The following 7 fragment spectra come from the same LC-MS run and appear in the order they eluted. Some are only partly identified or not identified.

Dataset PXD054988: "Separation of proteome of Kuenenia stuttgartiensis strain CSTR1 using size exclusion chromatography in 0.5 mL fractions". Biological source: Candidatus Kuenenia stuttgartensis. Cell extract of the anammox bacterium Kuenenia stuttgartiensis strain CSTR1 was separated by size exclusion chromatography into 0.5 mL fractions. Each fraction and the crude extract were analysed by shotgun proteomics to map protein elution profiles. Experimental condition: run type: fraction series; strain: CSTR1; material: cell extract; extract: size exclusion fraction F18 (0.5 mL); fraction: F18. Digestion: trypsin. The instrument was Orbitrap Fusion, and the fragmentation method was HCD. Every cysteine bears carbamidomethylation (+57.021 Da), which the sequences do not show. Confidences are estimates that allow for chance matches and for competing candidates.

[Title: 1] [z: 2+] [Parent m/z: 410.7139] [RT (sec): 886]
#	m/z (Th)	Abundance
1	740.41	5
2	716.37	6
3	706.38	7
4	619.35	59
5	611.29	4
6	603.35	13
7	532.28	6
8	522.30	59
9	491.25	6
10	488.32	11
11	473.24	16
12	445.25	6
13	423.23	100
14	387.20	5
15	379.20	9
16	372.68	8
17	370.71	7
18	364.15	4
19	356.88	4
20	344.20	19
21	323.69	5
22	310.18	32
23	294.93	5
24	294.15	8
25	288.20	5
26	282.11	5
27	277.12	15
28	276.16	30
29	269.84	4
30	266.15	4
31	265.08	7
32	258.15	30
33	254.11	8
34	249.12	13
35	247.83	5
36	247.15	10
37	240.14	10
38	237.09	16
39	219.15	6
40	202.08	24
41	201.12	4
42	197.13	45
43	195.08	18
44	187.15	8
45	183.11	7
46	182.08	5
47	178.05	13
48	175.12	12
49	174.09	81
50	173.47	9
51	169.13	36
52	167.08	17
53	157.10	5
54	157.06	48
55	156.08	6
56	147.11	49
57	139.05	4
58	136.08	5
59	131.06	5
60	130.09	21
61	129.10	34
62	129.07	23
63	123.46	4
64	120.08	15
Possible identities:
#1 NSPVFEK 98%
Mods: none | Calculated monoisotopic mass: 819.4127 Da | Neutral mass: 819.413 Da
Annotation:
ion	m/z
y1	147.11
y2	276.16
y3	423.23
y4	522.30
y5	619.35
y5^2	310.18
y6	706.38
b2	202.08
y1-H2O	129.10
y1-NH3	130.09
y2-H2O	258.15
b3-NH3	282.11
a2	174.09
int PV-CO	169.13
int PV	197.13
int VF-CO	219.15
int VF	247.15
int FE-CO	249.12
int FE	277.12
int PVF	344.20
int PVFE	473.24
imm(F)	120.08

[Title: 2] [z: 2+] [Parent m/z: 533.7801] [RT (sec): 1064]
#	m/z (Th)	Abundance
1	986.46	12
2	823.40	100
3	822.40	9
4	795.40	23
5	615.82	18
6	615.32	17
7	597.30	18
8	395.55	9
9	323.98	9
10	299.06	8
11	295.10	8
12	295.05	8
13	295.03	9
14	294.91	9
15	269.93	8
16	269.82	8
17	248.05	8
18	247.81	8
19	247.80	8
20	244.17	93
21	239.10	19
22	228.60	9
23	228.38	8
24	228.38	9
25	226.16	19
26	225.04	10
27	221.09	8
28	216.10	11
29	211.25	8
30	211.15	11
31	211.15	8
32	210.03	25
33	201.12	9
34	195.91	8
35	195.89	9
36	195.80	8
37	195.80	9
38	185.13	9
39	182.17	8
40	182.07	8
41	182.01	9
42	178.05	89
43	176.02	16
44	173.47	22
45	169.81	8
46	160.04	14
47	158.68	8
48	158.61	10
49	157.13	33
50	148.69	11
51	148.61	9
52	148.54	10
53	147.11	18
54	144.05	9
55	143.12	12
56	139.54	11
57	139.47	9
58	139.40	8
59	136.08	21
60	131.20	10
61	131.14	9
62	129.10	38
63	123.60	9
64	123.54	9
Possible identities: none found
Neutral mass: 1065.546 Da

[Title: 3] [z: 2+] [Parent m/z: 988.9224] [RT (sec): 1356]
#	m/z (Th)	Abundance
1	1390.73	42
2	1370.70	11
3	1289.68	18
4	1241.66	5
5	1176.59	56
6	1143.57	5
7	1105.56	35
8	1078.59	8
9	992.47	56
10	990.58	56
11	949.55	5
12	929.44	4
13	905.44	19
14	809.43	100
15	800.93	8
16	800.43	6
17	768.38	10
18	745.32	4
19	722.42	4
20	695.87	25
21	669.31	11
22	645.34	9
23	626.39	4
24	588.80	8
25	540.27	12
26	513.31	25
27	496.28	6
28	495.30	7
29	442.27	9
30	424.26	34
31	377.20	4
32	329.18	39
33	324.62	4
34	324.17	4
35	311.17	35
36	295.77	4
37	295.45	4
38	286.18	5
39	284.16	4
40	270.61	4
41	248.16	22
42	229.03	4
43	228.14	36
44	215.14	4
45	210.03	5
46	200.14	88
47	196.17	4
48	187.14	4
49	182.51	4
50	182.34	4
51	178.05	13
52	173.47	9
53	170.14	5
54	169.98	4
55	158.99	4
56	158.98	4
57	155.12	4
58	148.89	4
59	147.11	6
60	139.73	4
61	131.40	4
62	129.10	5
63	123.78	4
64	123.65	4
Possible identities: none found
Neutral mass: 1975.830 Da

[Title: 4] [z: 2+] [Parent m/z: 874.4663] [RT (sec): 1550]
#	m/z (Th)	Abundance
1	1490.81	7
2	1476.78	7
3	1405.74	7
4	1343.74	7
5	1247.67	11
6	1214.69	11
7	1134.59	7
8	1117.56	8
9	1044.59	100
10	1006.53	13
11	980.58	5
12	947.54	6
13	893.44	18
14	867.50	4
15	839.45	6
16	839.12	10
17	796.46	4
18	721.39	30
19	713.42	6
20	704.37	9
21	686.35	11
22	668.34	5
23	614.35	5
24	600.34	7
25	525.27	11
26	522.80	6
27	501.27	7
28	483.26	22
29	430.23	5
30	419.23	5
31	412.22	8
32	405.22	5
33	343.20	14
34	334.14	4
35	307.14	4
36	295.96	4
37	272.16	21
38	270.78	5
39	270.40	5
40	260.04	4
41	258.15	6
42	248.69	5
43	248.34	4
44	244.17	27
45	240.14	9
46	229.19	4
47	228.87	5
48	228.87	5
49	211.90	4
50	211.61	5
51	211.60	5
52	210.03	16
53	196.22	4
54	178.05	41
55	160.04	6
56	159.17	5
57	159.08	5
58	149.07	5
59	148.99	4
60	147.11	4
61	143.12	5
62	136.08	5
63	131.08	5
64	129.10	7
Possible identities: unknown
Neutral mass: 1746.918 Da

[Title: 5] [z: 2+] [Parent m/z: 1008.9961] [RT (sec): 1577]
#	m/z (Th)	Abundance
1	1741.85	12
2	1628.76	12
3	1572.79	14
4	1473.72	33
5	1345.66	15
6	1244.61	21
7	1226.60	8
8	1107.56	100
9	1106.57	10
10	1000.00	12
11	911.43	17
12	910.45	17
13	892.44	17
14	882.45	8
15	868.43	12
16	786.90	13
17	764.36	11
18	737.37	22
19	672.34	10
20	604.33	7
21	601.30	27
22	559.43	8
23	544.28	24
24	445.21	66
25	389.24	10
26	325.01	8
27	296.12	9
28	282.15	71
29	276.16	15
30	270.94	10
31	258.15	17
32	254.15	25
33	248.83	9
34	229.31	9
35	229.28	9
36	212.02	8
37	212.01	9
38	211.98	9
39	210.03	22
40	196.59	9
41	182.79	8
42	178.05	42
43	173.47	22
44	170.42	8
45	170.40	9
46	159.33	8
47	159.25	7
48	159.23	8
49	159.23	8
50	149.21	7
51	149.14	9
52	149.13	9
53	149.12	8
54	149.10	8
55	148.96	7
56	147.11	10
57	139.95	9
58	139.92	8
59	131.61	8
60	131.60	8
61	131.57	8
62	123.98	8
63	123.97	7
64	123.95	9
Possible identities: no confident match
Neutral mass: 2015.978 Da

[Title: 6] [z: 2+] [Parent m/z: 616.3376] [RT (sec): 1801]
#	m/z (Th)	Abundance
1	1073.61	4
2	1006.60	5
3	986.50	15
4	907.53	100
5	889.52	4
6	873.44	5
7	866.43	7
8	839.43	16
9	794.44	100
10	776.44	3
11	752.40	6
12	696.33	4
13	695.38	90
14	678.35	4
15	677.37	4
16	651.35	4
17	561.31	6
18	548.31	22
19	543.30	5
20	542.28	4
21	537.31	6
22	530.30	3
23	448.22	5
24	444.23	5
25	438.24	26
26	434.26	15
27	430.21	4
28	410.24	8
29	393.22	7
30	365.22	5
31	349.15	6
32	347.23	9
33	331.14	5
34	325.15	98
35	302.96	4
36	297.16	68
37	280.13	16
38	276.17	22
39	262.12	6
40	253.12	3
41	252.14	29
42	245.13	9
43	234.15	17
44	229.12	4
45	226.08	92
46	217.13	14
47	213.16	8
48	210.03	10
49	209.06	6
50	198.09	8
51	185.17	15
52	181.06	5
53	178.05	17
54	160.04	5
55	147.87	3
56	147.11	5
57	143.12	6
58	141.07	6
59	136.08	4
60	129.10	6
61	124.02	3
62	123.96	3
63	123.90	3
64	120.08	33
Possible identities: unidentified
Neutral mass: 1230.661 Da

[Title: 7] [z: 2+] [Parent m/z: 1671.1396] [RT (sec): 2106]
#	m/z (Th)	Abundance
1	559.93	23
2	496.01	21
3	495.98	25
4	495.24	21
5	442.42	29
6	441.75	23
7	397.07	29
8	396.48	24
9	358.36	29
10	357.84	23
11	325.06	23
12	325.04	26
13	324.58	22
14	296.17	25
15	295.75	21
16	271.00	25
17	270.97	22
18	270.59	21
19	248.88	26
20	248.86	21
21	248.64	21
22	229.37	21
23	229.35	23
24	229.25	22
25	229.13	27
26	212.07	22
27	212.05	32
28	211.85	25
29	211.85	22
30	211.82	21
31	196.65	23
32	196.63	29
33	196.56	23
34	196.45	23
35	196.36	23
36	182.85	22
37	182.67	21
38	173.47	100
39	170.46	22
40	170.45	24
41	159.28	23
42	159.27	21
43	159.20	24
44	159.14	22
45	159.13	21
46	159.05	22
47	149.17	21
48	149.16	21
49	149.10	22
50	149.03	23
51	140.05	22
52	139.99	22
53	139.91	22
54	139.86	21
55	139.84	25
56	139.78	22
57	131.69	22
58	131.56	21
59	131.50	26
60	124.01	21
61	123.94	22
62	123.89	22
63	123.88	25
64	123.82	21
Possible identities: unknown
Neutral mass: 3340.265 Da